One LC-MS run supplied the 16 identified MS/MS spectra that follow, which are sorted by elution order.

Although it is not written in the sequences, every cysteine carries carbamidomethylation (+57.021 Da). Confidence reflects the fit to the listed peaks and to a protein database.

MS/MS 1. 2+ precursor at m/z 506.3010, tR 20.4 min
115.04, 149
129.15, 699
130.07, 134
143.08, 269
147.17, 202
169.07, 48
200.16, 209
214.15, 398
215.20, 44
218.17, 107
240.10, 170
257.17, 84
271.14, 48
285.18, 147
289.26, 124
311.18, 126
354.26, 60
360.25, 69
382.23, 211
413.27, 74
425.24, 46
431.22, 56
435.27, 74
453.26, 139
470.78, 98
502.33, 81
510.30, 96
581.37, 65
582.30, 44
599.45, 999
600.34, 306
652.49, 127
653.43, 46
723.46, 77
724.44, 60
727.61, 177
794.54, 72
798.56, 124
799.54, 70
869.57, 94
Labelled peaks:
147.17  y1 +K
218.17  y2 +A
289.26  y3 +A
360.25  y4 +A
431.22  y5 +A
502.33  y6 +A
599.45  y7 +P
727.61  y8 +K
798.56  y9 +A
869.57  y10 +A
435.27  y10²⁺
470.78  y11²⁺ +A
143.08  b2 +AA
214.15  b3 +A
285.18  b4 +A
510.30  b6 +KP
581.37  b7 +A
652.49  b8 +A
723.46  b9 +A
794.54  b10 +A
129.15  y1-H2O
200.16  y2-H2O
271.14  y3-H2O
115.04  a2
257.17  a4
600.34  y7 M+1
653.43  b8 M+1
799.54  y9 M+1
Interpretation: AAAAKPAAAAAK - 99%
Modified residues: none; Molecular formula: C44H78N14O13; Monoisotopic mass: 1010.5873 Da; Bonds covered: 11 of 11; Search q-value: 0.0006; Neutral mass: 1010.587 Da

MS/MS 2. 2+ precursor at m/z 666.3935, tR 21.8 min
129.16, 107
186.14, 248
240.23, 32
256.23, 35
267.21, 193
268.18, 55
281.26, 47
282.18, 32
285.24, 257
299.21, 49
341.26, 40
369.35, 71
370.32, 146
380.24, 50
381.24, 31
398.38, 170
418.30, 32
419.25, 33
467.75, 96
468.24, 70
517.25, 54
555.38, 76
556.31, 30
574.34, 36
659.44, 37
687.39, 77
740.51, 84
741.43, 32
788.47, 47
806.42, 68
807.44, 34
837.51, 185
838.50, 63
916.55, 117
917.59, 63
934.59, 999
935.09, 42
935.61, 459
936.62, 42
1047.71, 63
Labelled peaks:
418.30  y4
555.38  y5 +H
740.51  y7 +GQ
837.51  y8 +P
419.25  y8²⁺
934.59  y9 +P
467.75  y9²⁺
1047.71  y10 +I
186.14  b2 +GK
285.24  b3 +V
398.38  b4 +I
129.16  y1-H2O
916.55  y9-H2O
267.21  b3-H2O
380.24  b4-H2O
574.34  b6-H2O
370.32  a4
556.31  y5 M+1
741.43  y7 M+1
838.50  y8 M+1
Interpretation: GKVIPPGQHGLTK - 99%
Modified residues: none; Molecular formula: C60H102N18O16; Monoisotopic mass: 1330.7721 Da; Bonds covered: 7 of 12; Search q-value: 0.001; Neutral mass: 1330.772 Da

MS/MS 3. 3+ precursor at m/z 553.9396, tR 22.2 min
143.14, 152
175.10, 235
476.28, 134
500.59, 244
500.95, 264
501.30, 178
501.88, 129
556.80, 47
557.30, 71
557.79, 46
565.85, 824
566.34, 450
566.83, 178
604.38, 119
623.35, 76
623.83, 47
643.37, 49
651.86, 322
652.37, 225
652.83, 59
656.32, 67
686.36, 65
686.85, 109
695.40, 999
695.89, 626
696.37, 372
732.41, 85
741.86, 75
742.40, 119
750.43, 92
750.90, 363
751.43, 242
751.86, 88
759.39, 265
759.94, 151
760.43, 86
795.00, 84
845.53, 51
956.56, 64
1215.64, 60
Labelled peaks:
175.10  y1 +R
476.28  y4 +SVD
604.38  y5 +Q
732.41  y6 +Q
845.53  y7 +I
501.30  y8²⁺ +R
565.85  y9²⁺ +E
623.35  y10²⁺ +D
651.86  y11²⁺ +G
695.40  y12²⁺ +S
759.39  y13²⁺ +Q
795.00  y14²⁺ +A
143.14  b2 +AA
556.80  y9-H2O²⁺
750.43  y13-H2O²⁺
Interpretation: AAQSGDERIQQSVDR - 99%
Modified residues: none; Molecular formula: C65H110N24O27; Monoisotopic mass: 1658.7972 Da; Bonds covered: 12 of 14; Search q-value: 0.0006; Neutral mass: 1658.797 Da

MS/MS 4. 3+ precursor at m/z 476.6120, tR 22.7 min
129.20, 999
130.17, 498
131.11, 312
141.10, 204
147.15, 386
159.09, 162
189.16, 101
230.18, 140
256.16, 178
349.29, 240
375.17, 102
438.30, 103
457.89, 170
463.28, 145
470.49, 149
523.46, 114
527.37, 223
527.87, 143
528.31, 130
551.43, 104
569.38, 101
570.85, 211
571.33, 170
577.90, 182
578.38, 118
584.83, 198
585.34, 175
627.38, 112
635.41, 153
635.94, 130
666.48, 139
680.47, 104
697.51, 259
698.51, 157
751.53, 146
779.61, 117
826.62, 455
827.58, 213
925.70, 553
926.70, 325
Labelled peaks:
147.15  y1 +K
470.49  y4 +PLI
697.51  y6 +AR
349.29  y6²⁺
826.62  y7 +E
925.70  y8 +V
463.28  y8²⁺
527.37  y9²⁺ +K
577.90  y10²⁺ +T
635.41  y11²⁺ +D
457.89  y12³⁺ +T
159.09  b2 +GT
375.17  b4 +DT
584.83  b11²⁺
129.20  y1-H2O
680.47  y6-NH3
141.10  b2-H2O
256.16  b3-H2O
827.58  y7 M+1
926.70  y8 M+1
Interpretation: GTDTKVEARPLIK - 99%
Modified residues: none; Molecular formula: C62H110N18O20; Monoisotopic mass: 1426.8144 Da; Bonds covered: 10 of 12; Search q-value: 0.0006; Neutral mass: 1426.814 Da

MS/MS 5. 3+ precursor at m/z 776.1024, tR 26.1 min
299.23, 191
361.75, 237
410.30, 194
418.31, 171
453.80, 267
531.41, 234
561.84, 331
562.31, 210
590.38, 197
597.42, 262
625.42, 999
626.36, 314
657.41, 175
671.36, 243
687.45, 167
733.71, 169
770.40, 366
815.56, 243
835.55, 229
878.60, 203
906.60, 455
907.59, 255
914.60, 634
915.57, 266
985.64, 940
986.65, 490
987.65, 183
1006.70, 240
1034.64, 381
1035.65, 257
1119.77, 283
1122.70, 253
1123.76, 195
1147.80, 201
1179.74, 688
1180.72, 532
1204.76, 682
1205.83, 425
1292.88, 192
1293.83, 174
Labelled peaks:
531.41  y5
687.45  y6 +R
815.56  y7 +Q
914.60  y8 +V
985.64  y9 +A
1122.70  y10 +H
561.84  y10²⁺
1179.74  y11 +G
590.38  y11²⁺
1292.88  y12 +L
625.42  b6
361.75  b7²⁺ +P
835.55  b8 +L
418.31  b8²⁺
906.60  b9 +A
453.80  b9²⁺
1034.64  b10 +Q
1147.80  b11 +L
1204.76  b12 +G
671.36  b13²⁺ +H
597.42  a6
878.60  a9
1006.70  a10
770.40  precursor-H2O³⁺
626.36  b6 M+1
907.59  b9 M+1
915.57  y8 M+1
986.65  y9 M+1
1035.65  b10 M+1
1123.76  y10 M+1
1180.72  y11 M+1
1205.83  b12 M+1
1293.83  y12 M+1
Interpretation: SQRGPVPLAQLGHAVQRPVGMK - 99%
Modified residues: none; Molecular formula: C101H172N34O27S; Monoisotopic mass: 2325.2852 Da; Bonds covered: 12 of 21; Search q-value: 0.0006; Neutral mass: 2325.285 Da

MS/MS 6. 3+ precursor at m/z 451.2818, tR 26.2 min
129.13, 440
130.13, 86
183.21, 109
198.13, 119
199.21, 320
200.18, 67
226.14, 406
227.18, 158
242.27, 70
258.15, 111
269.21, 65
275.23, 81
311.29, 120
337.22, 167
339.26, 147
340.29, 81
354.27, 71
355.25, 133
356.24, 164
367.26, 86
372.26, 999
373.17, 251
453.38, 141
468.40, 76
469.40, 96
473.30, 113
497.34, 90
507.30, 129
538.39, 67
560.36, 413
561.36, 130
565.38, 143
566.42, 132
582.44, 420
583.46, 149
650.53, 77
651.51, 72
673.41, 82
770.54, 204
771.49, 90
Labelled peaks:
275.23  y2 +QK
372.26  y3 +P
473.30  y4 +T
560.36  y5 +S
673.41  y6 +L
770.54  y7 +P
468.40  b4
582.44  b5 +N
129.13  y1-H2O
258.15  y2-NH3
354.27  y3-H2O
565.38  b5-NH3
199.21  a2
337.22  y6²⁺ or b3-H2O
355.25  b3 or y3-NH3
373.17  y3 M+1
561.36  y5 M+1
583.46  b5 M+1
771.49  y7 M+1
Interpretation: IIKLNPLSTPQK - 99%
Modified residues: none; Molecular formula: C62H110N16O17; Monoisotopic mass: 1350.8235 Da; Bonds covered: 7 of 11; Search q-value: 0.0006; Neutral mass: 1350.824 Da

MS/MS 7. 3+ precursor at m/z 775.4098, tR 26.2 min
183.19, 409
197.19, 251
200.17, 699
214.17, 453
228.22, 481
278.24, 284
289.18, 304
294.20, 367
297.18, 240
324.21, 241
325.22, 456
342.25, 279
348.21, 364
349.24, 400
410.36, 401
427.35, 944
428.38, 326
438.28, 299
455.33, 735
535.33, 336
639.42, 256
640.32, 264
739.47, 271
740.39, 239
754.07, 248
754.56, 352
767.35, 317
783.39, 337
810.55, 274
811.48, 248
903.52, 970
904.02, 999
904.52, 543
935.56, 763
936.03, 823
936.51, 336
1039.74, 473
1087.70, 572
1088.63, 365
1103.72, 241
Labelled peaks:
278.24  y2 +MK
349.24  y3 +A
535.33  y5 +SV
1087.70  y10
935.56  y16²⁺
228.22  b2 +KV
342.25  b3 +N
455.33  b4 +I
639.42  b6 +PS
324.21  b3-H2O
438.28  b4-NH3
200.17  a2
1088.63  y10 M+1
Interpretation: KVNIPSYM[Oxidation]CKPKDVISVAMK - 85%
Modified residues: oxidation on M8; Molecular formula: C102H174N26O29S3; Monoisotopic mass: 2323.2102 Da; Bonds covered: 8 of 19; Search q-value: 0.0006; Neutral mass: 2323.208 Da

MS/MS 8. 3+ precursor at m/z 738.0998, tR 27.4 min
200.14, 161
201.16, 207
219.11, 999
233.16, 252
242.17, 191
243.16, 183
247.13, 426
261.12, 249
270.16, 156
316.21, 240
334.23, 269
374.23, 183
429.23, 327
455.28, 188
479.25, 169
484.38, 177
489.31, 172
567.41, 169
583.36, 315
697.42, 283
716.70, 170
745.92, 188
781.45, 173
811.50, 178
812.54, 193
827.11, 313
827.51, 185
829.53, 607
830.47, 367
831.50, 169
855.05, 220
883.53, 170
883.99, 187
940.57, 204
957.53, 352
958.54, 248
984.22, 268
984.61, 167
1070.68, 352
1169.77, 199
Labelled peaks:
374.23  y3 +NLK
829.53  y7
957.53  y8 +K
479.25  y8²⁺
1070.68  y9 +I
1169.77  y10 +V
827.11  y15²⁺
883.99  y16²⁺ +I
247.13  b2 +M[Oxidation]V
334.23  b3 +S
242.17  y2-H2O
583.36  y5-H2O
697.42  y6-H2O
811.50  y7-H2O
812.54  y7-NH3
316.21  b3-H2O
429.23  b4-H2O
219.11  a2
940.57  y8-NH3 or y17²⁺
830.47  y7 M+1
958.54  y8 M+1
Interpretation: M[Oxidation]VSIIKGQGLVIKNNNLNLK - 99%
Modified residues: oxidation on M1; Molecular formula: C97H174N28O28S; Monoisotopic mass: 2211.2773 Da; Bonds covered: 9 of 19; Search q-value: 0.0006; Neutral mass: 2211.278 Da

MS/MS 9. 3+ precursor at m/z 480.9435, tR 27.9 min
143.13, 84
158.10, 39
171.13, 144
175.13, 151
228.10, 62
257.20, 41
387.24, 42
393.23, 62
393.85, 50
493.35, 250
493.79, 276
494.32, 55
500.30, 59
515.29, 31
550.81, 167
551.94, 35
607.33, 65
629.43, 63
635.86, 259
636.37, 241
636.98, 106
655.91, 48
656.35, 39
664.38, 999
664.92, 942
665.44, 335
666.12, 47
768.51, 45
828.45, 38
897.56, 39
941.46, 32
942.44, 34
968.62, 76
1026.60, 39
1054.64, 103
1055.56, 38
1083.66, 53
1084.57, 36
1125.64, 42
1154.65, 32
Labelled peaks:
175.13  y1 +R
387.24  y3 +IV
500.30  y4 +L
629.43  y5 +E
393.23  y6²⁺ +R
493.79  y8²⁺ +AE
550.81  y9²⁺ +D
607.33  y10²⁺ +L
635.86  y11²⁺ +G
664.38  y12²⁺ +G
171.13  b2 +LG
228.10  b3 +G
656.35  b7
941.46  b9 +RE
1054.64  b10 +L
158.10  y1-NH3
257.20  y2-NH3
768.51  y6-NH3
897.56  y7-NH3
968.62  y8-NH3
1083.66  y9-NH3
143.13  a2
1055.56  b10 M+1
1084.57  y9-NH3 M+1
Interpretation: LGGLDAERELIVR - 99%
Modified residues: none; Molecular formula: C62H109N19O20; Monoisotopic mass: 1439.8096 Da; Bonds covered: 10 of 12; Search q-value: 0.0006; Neutral mass: 1439.809 Da

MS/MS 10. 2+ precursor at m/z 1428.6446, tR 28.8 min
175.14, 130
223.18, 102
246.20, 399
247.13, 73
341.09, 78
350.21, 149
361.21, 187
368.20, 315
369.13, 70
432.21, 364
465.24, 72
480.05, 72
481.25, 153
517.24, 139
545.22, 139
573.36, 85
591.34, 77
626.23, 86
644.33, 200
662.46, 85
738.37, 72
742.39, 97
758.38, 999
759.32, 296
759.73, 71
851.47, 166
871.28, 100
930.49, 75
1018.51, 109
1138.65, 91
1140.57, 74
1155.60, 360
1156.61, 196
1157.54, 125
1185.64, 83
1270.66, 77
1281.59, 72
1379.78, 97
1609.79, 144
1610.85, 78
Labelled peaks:
175.14  y1 +R
246.20  y2 +A
361.21  y3 +D
758.38  y7
871.28  y8 +I
1018.51  y9 +F
1155.60  y10 +H
1270.66  y11 +D
1281.59  y23²⁺
432.21  b3 +M[Oxidation]FH
545.22  b4 +I
644.33  b5 +V
759.32  b6 +D
851.47  b15²⁺
662.46  y12-H2O²⁺
626.23  b5-H2O
517.24  a4
1156.61  y10 M+1
Interpretation: M[Oxidation]FHIVDTNCNPGLADHFIPANDDAR - 99%
Modified residues: oxidation on M1; Molecular formula: C122H182N36O40S2; Monoisotopic mass: 2855.2755 Da; Bonds covered: 13 of 24; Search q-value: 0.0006; Neutral mass: 2855.275 Da

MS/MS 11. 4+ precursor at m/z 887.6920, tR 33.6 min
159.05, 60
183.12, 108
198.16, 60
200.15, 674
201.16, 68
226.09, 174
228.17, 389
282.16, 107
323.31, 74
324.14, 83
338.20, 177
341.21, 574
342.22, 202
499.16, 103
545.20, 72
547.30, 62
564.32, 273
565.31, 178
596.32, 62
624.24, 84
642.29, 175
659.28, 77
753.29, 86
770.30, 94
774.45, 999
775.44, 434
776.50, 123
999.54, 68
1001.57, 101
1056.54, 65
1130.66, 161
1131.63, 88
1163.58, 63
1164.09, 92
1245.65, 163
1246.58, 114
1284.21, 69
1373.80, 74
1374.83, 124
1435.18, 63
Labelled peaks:
338.20  y2 +YR
564.32  y4 +PE
774.45  y6 +PL
1001.57  y8 +NI
1130.66  y9 +E
1245.65  y10 +D
1373.80  y11 +K
1056.54  y17²⁺
1163.58  y19²⁺ +NV
228.17  b2 +NL
341.21  b3 +L
547.30  y4-NH3
659.28  y5-H2O
323.31  b3-H2O
324.14  b3-NH3
200.15  a2
159.05  immonium W
775.44  y6 M+1
1131.63  y9 M+1
1246.58  y10 M+1
Interpretation: NLLPQDWDQINVDFFSNKKDENIPLPEYR - 90%
Modified residues: none; Molecular formula: C161H239N41O50; Monoisotopic mass: 3546.7419 Da; Bonds covered: 11 of 28; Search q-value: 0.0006; Neutral mass: 3546.739 Da

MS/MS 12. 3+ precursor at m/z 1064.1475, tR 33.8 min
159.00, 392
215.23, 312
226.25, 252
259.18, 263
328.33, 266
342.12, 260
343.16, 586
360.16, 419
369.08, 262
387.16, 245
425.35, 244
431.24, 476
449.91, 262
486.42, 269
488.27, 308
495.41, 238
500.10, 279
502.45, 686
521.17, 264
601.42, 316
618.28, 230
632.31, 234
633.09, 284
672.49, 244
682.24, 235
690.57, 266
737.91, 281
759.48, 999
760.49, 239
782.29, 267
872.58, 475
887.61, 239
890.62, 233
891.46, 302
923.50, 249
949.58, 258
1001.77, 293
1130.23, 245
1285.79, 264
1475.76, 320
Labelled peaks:
360.16  y4
431.24  y5 +A
502.45  y6 +A
601.42  y7 +V
672.49  y8 +A
759.48  y9 +S
872.58  y10 +I
1001.77  y11 +E
1475.76  y15
495.41  b6
159.00  immonium W
760.49  y9 M+1
Interpretation: AVGPAVWDWM[Oxidation]SDIAAEDDDEEISAVAAGGAR - 85%
Modified residues: oxidation on M10; Molecular formula: C136H204N36O51S; Monoisotopic mass: 3189.4197 Da; Bonds covered: 10 of 30; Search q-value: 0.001; Neutral mass: 3189.421 Da

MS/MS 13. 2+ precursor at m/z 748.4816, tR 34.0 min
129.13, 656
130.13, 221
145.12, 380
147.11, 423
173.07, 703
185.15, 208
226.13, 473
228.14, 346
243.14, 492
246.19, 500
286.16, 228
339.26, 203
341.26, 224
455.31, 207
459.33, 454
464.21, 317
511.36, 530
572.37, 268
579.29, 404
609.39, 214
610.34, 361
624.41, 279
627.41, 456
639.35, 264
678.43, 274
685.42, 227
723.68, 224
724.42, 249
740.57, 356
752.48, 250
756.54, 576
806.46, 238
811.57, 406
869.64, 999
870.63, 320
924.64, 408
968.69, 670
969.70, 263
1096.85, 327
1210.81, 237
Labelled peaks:
147.11  y1 +K
246.19  y2 +V
459.33  y4 +NV
572.37  y5 +L
685.42  y6 +L
756.54  y7 +A
869.64  y8 +L
968.69  y9 +V
1096.85  y10 +K
1210.81  y11 +N
173.07  b2 +TA
286.16  b3 +L
627.41  b6 +NKV
740.57  b7 +L
811.57  b8 +A
924.64  b9 +L
129.13  y1-H2O
228.14  y2-H2O
511.36  b5-NH3
609.39  b6-H2O
610.34  b6-NH3
145.12  a2
870.63  y8 M+1
969.70  y9 M+1
Interpretation: TALNKVLALLNVVK - 99%
Modified residues: none; Molecular formula: C69H126N18O18; Monoisotopic mass: 1494.9497 Da; Bonds covered: 11 of 13; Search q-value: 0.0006; Neutral mass: 1494.949 Da

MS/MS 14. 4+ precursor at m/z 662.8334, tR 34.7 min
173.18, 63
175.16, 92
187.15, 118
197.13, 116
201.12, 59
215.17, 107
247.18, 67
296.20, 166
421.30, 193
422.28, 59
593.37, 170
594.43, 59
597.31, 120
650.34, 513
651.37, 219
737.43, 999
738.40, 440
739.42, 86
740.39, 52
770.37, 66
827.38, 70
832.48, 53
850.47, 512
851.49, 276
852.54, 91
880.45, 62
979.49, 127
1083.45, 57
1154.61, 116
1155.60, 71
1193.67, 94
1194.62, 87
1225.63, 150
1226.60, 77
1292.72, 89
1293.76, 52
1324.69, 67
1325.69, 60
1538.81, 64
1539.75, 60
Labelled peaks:
175.16  y1 +R
421.30  y3 +FV
593.37  y5 +GD
650.34  y6 +G
737.43  y7 +S
850.47  y8 +L
1225.63  y11 +DFI
215.17  b2 +IT
1193.67  b12
597.31  b12²⁺
1292.72  b13 +V
1538.81  b15 +MD
832.48  y8-H2O
197.13  b2-H2O
296.20  b3-H2O
187.15  a2
979.49  a10
422.28  y3 M+1
594.43  y5 M+1
651.37  y6 M+1
738.40  y7 M+1
851.49  y8 M+1
1194.62  b12 M+1
1226.60  y11 M+1
1293.76  b13 M+1
1539.75  b15 M+1
Interpretation: ITVAAQQSAHDAVMDFILSGGDFVR - 90%
Modified residues: none; Molecular formula: C116H182N32O37S; Monoisotopic mass: 2647.3064 Da; Bonds covered: 11 of 24; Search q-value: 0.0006; Neutral mass: 2647.304 Da

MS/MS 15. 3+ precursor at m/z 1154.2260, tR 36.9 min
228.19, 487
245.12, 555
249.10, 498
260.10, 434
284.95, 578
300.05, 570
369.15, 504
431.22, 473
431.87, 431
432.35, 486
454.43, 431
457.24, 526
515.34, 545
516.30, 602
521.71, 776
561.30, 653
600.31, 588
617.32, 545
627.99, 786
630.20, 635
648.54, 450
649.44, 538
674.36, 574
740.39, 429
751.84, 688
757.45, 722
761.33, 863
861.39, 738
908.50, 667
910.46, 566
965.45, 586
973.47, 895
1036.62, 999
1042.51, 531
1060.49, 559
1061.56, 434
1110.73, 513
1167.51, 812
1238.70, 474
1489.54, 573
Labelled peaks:
431.22  y4
617.32  y6 +GE
674.36  y7 +G
761.33  y8 +S
908.50  y9 +F
1036.62  y10 +Q
1167.51  y11 +M
561.30  b5
973.47  b9
1060.49  b10 +S
228.19  y2-H2O
1042.51  b10-H2O
1061.56  b10 M+1
Interpretation: KADM[Oxidation]VSPDLSLTNLESTFTNLMQFSGGENAVK - 90%
Modified residues: oxidation on M4; Molecular formula: C148H238N38O53S2; Monoisotopic mass: 3459.6538 Da; Bonds covered: 10 of 31; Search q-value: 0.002; Neutral mass: 3459.656 Da

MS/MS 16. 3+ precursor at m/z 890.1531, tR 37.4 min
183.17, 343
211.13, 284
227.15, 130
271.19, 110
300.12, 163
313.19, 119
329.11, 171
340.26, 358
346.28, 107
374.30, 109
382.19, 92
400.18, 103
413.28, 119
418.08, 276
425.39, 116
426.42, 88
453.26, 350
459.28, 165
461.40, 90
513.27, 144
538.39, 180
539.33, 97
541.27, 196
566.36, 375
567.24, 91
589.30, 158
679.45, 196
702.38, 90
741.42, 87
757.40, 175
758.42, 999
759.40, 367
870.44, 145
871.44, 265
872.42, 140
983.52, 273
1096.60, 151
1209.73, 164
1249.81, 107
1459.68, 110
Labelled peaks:
346.28  y3 +QAK
459.28  y4 +L
758.42  y7 +PSD
871.44  y8 +L
1249.81  y11 +YSQ
1459.68  y13 +PI
418.08  b5
757.40  b8 +IPE
870.44  b9 +L
983.52  b10 +L
1096.60  b11 +I
1209.73  b12 +L
329.11  y3-NH3
741.42  y7-NH3
271.19  b4-H2O
400.18  b5-H2O
513.27  b6-H2O
759.40  y7 M+1
872.42  y8 M+1
Interpretation: SGGSEIPELLILPIYSQLPSDLQAK - 90%
Modified residues: none; Molecular formula: C121H198N28O39; Monoisotopic mass: 2667.4371 Da; Bonds covered: 11 of 24; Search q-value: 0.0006; Neutral mass: 2667.437 Da

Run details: Sampled organism(s): Chlamydomonas reinhardtii. Cryo-ground cells, digitonin solubilization, anti-FLAG magnetic bead pull-down with 3xFLAG peptide elution, short SDS-PAGE, in-gel trypsin digestion; nanoLC C18 30-min gradient, Orbitrap Fusion Lumos DDA positive mode, HCD ion-trap MS2. Sample details: material: cells; genotype: expressing Venus-3xFLAG-tagged chloroplast protein; treatment: anti-FLAG affinity purification; medium: TP medium, air bubbling, 150 umol photons m-2 s-1 light; extract: FLAG pull-down eluate, in-gel tryptic digest. The digestion used trypsin. MS/MS acquired on Orbitrap Fusion Lumos. Low-resolution MS/MS; allow 0.5 m/z on fragment masses.